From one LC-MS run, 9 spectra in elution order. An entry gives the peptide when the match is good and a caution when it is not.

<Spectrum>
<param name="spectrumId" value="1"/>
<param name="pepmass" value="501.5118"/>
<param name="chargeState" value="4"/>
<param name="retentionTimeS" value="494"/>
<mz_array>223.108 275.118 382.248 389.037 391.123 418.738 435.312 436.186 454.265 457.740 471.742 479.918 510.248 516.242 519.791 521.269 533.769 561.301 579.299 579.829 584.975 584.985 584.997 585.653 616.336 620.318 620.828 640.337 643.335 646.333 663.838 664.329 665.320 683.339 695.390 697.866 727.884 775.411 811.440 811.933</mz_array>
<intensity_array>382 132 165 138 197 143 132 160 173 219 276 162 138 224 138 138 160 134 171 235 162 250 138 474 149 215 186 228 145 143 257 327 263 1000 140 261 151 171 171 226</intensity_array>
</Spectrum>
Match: SYGQLKSGGSQVKSYGQTK [probable]
Assignments: 683.34 y6, 811.44 y7, 519.79 y9++, 620.32 y12++, 663.84 y13++, 727.88 y14++, 584.98 y17+++, 436.19 b4, 665.32 y6-H2O, 775.41 y15-H2O++, 223.11 a2

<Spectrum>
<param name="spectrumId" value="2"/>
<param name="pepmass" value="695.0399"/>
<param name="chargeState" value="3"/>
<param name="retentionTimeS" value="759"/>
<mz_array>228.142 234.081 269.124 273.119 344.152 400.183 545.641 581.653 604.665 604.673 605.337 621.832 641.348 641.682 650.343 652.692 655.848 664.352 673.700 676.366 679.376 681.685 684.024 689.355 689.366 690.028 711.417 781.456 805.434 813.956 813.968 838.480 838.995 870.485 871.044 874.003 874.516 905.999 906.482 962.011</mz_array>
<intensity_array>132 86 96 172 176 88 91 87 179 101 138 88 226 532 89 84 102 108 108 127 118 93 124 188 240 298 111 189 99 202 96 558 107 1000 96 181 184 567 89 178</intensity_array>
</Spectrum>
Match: GSQAGGGM[Oxidation]SSFKTRVKSRIL [possible]
Assignments: 870.49 y16++, 906.00 y17++, 273.12 b3, 344.15 b4, 838.48 y16-CH4SO++, 874.00 y17-CH4SO++, 689.37 precursor-NH3+++

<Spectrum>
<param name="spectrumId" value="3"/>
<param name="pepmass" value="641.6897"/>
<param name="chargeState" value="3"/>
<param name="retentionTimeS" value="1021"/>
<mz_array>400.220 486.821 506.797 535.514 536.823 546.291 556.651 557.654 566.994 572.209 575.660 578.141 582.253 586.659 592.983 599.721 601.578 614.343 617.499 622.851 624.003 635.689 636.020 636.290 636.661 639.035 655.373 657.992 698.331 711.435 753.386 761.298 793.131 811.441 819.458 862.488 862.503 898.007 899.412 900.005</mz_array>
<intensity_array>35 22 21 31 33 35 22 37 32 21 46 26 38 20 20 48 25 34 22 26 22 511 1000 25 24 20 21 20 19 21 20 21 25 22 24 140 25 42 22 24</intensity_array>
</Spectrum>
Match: QAGGGMSSFKTRVKSRIL [possible]
Assignments: 486.82 y8++, 711.44 y12++, 862.49 y16++, 898.01 y17++, 572.21 b7-NH3, 753.39 b15-NH3++, 635.69 precursor-H2O+++, 636.02 precursor-NH3+++

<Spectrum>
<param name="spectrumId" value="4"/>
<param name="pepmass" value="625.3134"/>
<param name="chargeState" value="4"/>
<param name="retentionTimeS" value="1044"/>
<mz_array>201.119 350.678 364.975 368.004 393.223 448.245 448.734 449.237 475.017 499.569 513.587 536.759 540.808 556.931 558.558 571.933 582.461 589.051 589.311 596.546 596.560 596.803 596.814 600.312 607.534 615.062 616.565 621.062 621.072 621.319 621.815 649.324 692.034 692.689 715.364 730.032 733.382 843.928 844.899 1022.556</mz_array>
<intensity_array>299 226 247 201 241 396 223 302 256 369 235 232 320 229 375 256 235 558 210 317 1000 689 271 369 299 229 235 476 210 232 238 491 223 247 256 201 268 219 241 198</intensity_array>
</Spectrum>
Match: DWRKNIEEKSGMEGRKKMFE [possible]
Assignments: 448.25 y7++, 596.56 y19++++, 350.68 b5++, 600.31 b9++, 621.06 precursor-NH3++++, 596.81 y19++++ isotope, 621.32 precursor-NH3++++ isotope

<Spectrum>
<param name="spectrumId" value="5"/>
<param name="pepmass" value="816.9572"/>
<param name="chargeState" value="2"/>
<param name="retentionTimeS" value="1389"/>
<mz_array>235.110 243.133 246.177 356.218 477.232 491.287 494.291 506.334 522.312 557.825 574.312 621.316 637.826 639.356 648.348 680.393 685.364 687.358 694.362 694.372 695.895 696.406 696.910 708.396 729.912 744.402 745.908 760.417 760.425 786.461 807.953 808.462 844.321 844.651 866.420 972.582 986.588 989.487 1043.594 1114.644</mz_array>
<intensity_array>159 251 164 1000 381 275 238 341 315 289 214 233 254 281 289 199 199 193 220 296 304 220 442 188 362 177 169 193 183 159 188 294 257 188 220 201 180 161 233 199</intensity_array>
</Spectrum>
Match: IELYAGGTKGHFLVK [confident]
Assignments: 246.18 y2, 506.33 y4, 986.59 y9, 1043.59 y10, 522.31 y10++, 1114.64 y11, 557.83 y11++, 639.36 y12++, 695.90 y13++, 760.42 y14++, 243.13 b2, 356.22 b3, 637.83 b12++, 694.37 b13++, 685.36 b13-H2O++, 807.95 precursor-H2O++, 235.11 YA internal, 477.23 ELYA internal

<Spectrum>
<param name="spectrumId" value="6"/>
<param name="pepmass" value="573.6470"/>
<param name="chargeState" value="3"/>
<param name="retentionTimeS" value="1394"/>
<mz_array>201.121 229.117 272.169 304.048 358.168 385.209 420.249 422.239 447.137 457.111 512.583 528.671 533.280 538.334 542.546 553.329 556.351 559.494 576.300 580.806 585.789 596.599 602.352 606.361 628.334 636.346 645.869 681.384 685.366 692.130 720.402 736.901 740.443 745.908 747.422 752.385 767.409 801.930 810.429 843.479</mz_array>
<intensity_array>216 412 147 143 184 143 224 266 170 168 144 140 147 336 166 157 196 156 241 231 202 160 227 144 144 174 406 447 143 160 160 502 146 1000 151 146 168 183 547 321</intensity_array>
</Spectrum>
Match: VEEASELSKLNVSKSV [probable]
Assignments: 420.25 y4, 602.35 y11++, 645.87 y12++, 681.38 y13++, 745.91 y14++, 810.43 y15++, 229.12 b2, 358.17 b3, 736.90 y14-H2O++, 801.93 y15-NH3++, 201.12 a2

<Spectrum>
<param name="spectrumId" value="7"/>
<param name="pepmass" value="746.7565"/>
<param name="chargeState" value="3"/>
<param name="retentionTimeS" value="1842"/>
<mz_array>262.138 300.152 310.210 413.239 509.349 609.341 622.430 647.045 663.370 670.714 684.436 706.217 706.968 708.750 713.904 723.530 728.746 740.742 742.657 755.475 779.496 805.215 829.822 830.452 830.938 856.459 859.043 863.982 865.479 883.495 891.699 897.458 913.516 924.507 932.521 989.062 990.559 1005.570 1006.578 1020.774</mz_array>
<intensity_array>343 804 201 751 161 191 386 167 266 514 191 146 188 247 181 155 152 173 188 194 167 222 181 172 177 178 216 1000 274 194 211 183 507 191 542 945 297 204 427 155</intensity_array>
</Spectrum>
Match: VEALVGKDMANQVKAPLVLKD [probable]
Assignments: 262.14 y2, 684.44 y6, 755.48 y7, 713.90 y13++, 863.98 y16++, 913.52 y17++, 1005.57 y19++, 670.71 y19+++, 300.15 b3, 413.24 b4, 932.52 b18++, 989.06 b19++, 740.74 precursor-H2O+++, 310.21 PLV internal

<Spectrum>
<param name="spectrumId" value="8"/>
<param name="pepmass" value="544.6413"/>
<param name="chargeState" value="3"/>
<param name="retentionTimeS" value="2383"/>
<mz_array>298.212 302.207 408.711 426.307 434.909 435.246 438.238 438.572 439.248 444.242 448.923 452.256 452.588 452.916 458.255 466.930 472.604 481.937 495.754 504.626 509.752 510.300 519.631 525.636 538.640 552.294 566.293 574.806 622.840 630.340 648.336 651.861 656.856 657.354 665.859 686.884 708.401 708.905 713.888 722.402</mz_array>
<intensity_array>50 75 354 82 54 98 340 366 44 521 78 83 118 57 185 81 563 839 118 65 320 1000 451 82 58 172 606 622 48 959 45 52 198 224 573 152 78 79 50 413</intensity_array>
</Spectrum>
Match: RVRMSADAMLKALLG [probable]
Assignments: 302.21 y3, 408.71 b7++, 509.75 b9++, 566.29 b10++, 665.86 b12++, 722.40 b13++, 656.86 b12-H2O++, 713.89 b13-NH3++, 538.64 precursor-H2O+++, 298.21 ALL internal, 426.31 LKAL internal, 657.35 b12-H2O++ isotope

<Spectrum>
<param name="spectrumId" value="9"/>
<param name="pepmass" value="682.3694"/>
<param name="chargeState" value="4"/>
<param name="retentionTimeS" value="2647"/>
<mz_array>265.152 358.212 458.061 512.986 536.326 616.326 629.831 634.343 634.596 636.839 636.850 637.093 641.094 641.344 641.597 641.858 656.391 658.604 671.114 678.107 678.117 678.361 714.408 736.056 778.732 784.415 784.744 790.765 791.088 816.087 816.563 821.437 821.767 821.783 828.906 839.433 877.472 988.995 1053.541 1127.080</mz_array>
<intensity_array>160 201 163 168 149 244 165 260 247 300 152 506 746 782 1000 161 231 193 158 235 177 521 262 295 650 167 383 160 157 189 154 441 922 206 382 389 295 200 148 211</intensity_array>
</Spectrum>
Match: PLFKLTGQGKQIDDAMRSFAEKVF [probable]
Assignments: 265.15 y2, 828.91 y14++, 839.43 y22+++, 629.83 y22++++, 358.21 b3, 656.39 b12++, 778.73 b21+++, 821.44 b22+++, 678.11 precursor-NH3++++, 678.36 precursor-NH3++++ isotope, 821.77 b22+++ isotope

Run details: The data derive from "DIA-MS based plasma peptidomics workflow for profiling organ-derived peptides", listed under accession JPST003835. Sample origin: Mus musculus. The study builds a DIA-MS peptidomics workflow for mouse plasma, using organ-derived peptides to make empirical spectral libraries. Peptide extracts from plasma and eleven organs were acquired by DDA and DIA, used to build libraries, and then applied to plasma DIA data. Recorded for this sample: material: muscle; extract: endogenous peptide extract. Which protease was used? None; the peptides were measured undigested. Instrument of acquisition: timsTOF HT.